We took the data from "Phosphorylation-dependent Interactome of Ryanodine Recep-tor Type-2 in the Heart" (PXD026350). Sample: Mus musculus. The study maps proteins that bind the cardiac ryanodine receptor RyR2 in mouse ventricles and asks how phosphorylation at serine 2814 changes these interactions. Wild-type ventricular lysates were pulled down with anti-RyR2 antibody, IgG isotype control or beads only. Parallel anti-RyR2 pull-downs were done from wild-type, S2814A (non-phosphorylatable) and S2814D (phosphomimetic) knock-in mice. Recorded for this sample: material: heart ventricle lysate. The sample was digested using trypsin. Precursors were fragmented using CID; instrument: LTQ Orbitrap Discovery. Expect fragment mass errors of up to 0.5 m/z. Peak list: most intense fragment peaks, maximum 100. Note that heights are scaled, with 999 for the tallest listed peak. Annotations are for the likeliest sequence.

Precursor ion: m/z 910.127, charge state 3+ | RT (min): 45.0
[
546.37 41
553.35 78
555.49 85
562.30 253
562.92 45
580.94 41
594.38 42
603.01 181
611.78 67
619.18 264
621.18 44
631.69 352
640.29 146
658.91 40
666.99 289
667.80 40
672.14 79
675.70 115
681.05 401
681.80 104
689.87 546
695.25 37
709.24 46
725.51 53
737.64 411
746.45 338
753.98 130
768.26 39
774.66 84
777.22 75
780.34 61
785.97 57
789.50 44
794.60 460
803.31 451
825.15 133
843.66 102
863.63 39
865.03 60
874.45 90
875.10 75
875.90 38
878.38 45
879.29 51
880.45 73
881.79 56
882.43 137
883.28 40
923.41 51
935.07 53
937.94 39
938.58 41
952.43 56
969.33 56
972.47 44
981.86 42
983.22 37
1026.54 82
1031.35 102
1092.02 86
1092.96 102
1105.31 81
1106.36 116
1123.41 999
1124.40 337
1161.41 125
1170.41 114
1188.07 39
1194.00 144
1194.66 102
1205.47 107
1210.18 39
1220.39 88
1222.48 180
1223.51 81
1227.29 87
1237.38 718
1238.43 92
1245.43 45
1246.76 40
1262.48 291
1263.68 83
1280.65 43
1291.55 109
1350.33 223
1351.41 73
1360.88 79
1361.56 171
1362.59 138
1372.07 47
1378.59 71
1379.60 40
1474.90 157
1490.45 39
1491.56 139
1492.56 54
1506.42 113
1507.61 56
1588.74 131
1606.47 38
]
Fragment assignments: y5 (666.99), y6 +T (768.26), y7 +G (825.15), y8 +G (882.43), y9 +S (969.33), y11 +PG (1123.41), y11 2+ (562.30), y12 +N (1237.38), y12 2+ (619.18), y13 +I (1350.33), y13 2+ (675.70), y15 +GV (1506.42), y15 2+ (753.98), y23 2+ (1194.00), b6 (681.05), b8 +LE (923.41), b9 2+ +W (555.49), b10 +I (1222.48), b11 2+ +G (640.29), b12 +V (1378.59), b12 2+ (689.87), b13 +I (1491.56), b13 2+ (746.45), b14 2+ +N (803.31), b16 2+ +PG (880.45), b20 2+ (1031.35), b22 2+ +NY (1170.41), b23 2+ +N (1227.29), b24 2+ +E (1291.55), y11-H2O (1105.31), y11-NH3 (1106.36), b7-NH3 (777.22), b10-NH3 (1205.47), b11-NH3 (1262.48), y5 M+1 (667.80), y8 M+1 (883.28), y11 M+1 (1124.40), b10 M+1 (1223.51), y12 M+1 (1238.43), b11-NH3 M+1 (1263.68), y13 M+1 (1351.41), b12 M+1 (1379.60), b13 M+1 (1492.56), y15 M+1 (1507.61)
Matches:
#1 (cam)-QRPGQGLEWIGVINPGSGGTNYNEK 45%
#2 anything else 55%